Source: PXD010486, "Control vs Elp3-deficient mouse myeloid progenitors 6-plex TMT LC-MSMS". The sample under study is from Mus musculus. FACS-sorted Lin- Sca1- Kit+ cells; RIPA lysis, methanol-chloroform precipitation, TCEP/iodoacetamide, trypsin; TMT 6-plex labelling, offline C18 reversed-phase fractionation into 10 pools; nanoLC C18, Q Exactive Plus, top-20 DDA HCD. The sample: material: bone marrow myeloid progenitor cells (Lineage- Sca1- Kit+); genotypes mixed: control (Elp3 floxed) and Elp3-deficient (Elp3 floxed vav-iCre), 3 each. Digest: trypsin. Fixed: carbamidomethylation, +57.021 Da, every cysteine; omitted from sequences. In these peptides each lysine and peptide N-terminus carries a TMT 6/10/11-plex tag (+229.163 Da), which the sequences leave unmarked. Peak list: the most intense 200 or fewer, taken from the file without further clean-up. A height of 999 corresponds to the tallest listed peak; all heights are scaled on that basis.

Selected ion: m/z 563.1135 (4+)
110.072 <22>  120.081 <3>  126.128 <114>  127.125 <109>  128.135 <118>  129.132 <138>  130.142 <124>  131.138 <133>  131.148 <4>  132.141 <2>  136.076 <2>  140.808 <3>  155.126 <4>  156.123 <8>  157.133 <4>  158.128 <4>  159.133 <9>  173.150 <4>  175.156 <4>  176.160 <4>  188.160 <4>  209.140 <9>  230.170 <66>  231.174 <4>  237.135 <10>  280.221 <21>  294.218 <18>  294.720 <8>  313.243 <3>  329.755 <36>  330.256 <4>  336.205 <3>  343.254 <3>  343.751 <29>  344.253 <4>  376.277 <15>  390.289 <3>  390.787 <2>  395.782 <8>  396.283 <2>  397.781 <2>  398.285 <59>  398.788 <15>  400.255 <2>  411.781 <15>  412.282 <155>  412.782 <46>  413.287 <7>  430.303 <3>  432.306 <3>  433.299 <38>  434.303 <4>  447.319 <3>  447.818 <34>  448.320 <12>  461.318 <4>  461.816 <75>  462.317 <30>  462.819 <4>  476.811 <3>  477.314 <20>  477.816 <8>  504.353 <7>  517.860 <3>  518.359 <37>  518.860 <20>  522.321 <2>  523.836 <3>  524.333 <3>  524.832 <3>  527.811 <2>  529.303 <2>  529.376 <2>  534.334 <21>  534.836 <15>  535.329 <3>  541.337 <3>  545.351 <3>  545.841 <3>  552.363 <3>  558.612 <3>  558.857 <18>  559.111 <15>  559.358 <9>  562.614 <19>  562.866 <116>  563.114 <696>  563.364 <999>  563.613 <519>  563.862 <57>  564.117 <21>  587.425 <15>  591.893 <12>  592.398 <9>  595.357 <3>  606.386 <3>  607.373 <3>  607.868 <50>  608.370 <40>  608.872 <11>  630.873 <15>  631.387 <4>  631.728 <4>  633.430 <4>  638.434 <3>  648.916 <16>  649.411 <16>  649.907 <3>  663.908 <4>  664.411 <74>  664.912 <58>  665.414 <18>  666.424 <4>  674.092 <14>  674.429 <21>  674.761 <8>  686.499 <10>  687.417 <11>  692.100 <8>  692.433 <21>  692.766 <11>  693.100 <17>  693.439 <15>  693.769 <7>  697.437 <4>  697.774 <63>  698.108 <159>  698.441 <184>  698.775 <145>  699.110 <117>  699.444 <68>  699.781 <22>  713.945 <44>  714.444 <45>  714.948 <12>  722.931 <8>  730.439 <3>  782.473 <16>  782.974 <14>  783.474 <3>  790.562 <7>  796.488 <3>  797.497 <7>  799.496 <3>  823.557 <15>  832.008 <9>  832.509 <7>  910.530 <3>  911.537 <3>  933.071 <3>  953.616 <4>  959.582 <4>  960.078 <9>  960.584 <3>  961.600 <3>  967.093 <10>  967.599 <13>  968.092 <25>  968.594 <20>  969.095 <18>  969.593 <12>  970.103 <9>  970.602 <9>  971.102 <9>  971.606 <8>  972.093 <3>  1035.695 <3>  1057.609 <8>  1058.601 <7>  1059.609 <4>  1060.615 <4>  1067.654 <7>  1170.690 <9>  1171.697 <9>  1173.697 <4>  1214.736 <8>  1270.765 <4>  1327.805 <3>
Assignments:
376.277,y1 +K
433.299,y2 +G
790.562,y3 +K
395.782,y3++
953.616,y4 +Y
477.314,y4++
1067.654,y5 +N
534.334,y5++
1214.736,y6 +F
607.868,y6++
1327.805,y7 +I
664.411,y7++
713.945,y8++ +V
782.473,y9++ +H
832.008,y10++ +V
587.425,b1 +K
294.218,b1++
686.499,b2 +V
343.751,b2++
823.557,b3 +H
412.282,b3++
461.816,b4++ +V
518.359,b5++ +I
591.893,b6++ +F
648.916,b7++ +N
730.439,b8++ +Y
606.386,b9+++ +K
558.612,prec-H2O++++
558.857,prec-NH3++++
563.114,prec++++
209.140,int. VH-CO
237.135,int. VH
336.205,int. VHV
110.072,imm H
120.081,imm F
136.076,imm Y
230.170,whole tag
126.128,reporter
127.125,reporter
128.135,reporter
129.132,reporter
130.142,reporter
131.138,reporter
131.148,reporter
132.141,reporter iso1
231.174,whole tag iso1
294.720,b1++ iso1
344.253,b2++ iso1
396.283,y3++ iso1
412.782,b3++ iso1
413.287,b3++ iso2
434.303,y2 iso1
462.317,b4++ iso1
462.819,b4++ iso2
477.816,y4++ iso1
518.860,b5++ iso1
534.836,y5++ iso1
559.111,prec-NH3++++ iso1
559.358,prec-NH3++++ iso2
563.364,prec++++ iso1
563.613,prec++++ iso2
563.862,prec++++ iso3
592.398,b6++ iso1
608.370,y6++ iso1
608.872,y6++ iso2
649.411,b7++ iso1
649.907,b7++ iso2
664.912,y7++ iso1
665.414,y7++ iso2
714.444,y8++ iso1
714.948,y8++ iso2
782.974,y9++ iso1
783.474,y9++ iso2
832.509,y10++ iso1
Best match: KVHVIFNYKGK
Estimated confidence: confident, 99%
Mods: only the fixed ones | Chemical formula: C96[13C]16H181N21[15N]4O22 | Calculated monoisotopic mass: 2248.4231 Da | Species: Mus musculus | Measured neutral mass: 2248.425 Da | Residues the ladder does not order: none